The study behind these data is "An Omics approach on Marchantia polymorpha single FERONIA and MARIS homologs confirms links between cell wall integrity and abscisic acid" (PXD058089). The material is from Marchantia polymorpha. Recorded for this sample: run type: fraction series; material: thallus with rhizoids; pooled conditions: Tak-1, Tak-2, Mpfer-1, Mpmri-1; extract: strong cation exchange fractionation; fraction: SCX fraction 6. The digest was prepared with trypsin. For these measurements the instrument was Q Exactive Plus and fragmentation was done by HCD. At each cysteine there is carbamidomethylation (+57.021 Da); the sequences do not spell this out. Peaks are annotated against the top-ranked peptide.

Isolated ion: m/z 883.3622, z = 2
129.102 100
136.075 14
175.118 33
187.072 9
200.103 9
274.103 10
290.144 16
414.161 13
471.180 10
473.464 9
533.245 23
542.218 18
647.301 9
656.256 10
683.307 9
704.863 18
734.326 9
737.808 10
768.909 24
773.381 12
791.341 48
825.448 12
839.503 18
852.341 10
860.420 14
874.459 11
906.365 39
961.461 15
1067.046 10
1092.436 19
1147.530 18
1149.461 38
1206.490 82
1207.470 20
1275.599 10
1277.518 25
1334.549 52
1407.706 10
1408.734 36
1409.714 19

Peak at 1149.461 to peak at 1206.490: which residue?
The residue mass of glycine (G) is 57.021, which matches the gap of 57.029.

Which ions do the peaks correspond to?
m/z 175.12: y1+ +R
m/z 290.14: y2+ +D
m/z 533.25: y4+ +GW
m/z 734.33: y6+ +SN
m/z 791.34: y7+ +G
m/z 906.37: y8+ +D
m/z 1092.44: y9+ +W
m/z 1149.46: y10+ +G
m/z 1206.49: y11+ +G
m/z 1277.52: y12+ +A
m/z 1334.55: y13+ +G
m/z 274.10: b3+ +SGE
m/z 737.81: y15-H2O++
m/z 414.16: b5-H2O+
m/z 471.18: b6-H2O+
m/z 542.22: b7-H2O+
m/z 656.26: b9-H2O+
m/z 187.07: int GE

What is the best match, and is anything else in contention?
SGEGTGAGGWDGSNGWDR (99%)

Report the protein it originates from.
S1 motif domain-containing protein (AXG93_4448s1170, A0A176VE59), residues 1497 to 1514.

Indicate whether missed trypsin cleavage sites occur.
The peptide contains none.